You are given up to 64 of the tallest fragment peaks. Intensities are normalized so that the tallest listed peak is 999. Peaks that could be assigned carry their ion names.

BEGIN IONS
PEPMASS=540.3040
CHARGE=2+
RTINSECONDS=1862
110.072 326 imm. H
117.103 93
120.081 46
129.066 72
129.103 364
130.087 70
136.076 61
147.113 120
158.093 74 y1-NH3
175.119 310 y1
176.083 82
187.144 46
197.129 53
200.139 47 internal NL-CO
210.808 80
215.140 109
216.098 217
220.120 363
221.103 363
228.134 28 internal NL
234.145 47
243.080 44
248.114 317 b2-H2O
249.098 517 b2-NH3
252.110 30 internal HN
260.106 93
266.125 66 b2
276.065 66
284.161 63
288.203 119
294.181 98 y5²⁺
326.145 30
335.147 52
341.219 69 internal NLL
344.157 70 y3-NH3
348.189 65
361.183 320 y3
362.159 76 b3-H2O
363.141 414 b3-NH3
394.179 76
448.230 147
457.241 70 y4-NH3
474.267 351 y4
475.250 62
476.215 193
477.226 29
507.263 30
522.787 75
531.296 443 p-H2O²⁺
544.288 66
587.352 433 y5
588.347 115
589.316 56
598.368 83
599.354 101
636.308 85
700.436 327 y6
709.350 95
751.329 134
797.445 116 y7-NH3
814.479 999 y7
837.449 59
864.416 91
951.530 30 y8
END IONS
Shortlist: {"QHNLLIGER": "secure"}
Modified residues: none; Formula: C46H78N16O14; Mass error: +4.7 ppm; Explained intensity: 57%; Backbone bonds with an ion: 7 of 8; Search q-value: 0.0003; Protein match: Cell shape-determining protein MreB (mreB1, Q18CM0); Protein positions: 196-204; Measured neutral mass: 1078.593 Da; Stretches of unproven order: G7-E8

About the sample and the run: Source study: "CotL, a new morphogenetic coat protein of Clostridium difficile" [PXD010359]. Organism: Clostridioides difficile 630. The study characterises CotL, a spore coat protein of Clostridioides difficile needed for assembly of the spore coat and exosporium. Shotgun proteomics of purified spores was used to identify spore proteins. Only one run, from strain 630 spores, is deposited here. Spore protein pellets in 8 M urea/100 mM NH4HCO3, sonicated, reduced (TCEP), alkylated (iodoacetamide), digested with Lys-C then trypsin, C18 desalted; nLC-1000 coupled to Q Exactive HF, DDA. The sample: strain: 630; material: spores; extract: total spore proteins, urea 8 M. The protein sample was treated with trypsin for digestion. For these measurements the instrument was Q Exactive HF and fragmentation was done by HCD.